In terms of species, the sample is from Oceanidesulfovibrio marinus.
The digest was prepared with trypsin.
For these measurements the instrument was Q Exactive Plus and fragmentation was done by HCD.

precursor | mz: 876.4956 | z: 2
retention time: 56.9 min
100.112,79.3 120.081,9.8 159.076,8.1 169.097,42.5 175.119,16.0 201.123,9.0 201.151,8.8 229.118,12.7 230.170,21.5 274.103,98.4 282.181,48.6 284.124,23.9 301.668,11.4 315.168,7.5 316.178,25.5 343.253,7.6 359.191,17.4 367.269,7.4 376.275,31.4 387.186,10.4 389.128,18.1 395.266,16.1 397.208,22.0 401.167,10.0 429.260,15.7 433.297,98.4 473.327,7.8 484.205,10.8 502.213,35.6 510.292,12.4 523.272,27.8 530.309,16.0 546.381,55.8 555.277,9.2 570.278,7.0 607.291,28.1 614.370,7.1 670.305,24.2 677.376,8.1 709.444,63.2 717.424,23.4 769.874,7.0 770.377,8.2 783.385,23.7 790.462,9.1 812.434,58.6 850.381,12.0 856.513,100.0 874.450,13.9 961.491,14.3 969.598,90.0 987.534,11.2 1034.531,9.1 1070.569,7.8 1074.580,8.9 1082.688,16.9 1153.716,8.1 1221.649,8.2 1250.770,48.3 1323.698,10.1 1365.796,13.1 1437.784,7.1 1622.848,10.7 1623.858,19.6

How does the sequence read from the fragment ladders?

Charge 2+ and m/z 876.4956 put the neutral mass of the precursor at 1750.977 Da.

y ions: C-terminus first, starting mass water plus a proton (19.018):
y1 376.275: +357.257 = K(+229.16)
y2 433.297: +57.022 = G
y3 546.381: +113.084 = L/I
y4 709.444: +163.063 = Y
y5 856.513: +147.069 = F
y6 969.598: +113.085 = L/I
y7 1082.688: +113.090 = L/I
y8 1153.716: +71.028 = A
y9 1250.770: +97.054 = P
y10 1365.796: +115.026 = D
Subtract the last y ion from the whole peptide (MH+): 386.19 = a gap of unknown composition

From a start of one proton (1.007), the b ions read from the N-terminal end:
b2 159.076: +158.069 = a gap, perhaps A + S, or G + T
b3 274.103: +115.027 = D
b4 387.186: +113.083 = L/I
b5 502.213: +115.027 = D
b7 670.305: +168.092 = a gap, perhaps A + P
b8 783.385: +113.080 = L/I

That gives [gap 158.069]DLDPALLFYLGK[TMT6plex]; these steps do not settle the rest. I and L are not distinguished.

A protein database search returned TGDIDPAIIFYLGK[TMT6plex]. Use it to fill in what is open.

158.069: TG, 158.069 by calculation
Total: 1750.971 Da calculated, 1750.977 Da from the precursor.

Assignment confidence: 99%
Marked peaks: immonium F (120.081), b2 (159.076), PA internal (169.097), DI-CO internal (201.123), DI internal (229.118), intact tag (230.170), b3 (274.103), PAI internal (282.181), DPA internal (284.124), a4 (359.191), y1 (376.275), b4 (387.186), PAII internal (395.266), IDPA internal (397.208), GDID internal (401.167), y2 (433.297), b5-H2O (484.205), b5 (502.213), y3 (546.381), b7 (670.305), y4 (709.444), b8 (783.385), y5 (856.513), y6 (969.598), y7 (1082.688), y8 (1153.716), y9 (1250.770), y10 (1365.796)